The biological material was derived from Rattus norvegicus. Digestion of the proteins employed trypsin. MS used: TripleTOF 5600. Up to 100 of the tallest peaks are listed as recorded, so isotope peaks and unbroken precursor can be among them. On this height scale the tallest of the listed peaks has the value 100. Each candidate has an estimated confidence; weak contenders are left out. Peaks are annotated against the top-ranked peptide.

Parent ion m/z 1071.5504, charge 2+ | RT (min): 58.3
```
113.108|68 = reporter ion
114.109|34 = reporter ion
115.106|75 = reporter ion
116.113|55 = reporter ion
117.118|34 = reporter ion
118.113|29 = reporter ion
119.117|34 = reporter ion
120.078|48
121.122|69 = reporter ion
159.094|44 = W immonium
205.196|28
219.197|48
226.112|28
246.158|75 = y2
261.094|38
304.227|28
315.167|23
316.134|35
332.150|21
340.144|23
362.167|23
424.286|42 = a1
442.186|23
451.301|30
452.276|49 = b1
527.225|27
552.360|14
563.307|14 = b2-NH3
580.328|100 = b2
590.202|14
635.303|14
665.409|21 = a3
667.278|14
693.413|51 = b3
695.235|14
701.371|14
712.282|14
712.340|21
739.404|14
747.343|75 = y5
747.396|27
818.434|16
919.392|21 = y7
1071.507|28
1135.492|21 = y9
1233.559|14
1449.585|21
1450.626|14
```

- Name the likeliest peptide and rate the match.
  {"[iTRAQ8plex]-FQILNSSEGDWWEAR": "99%"}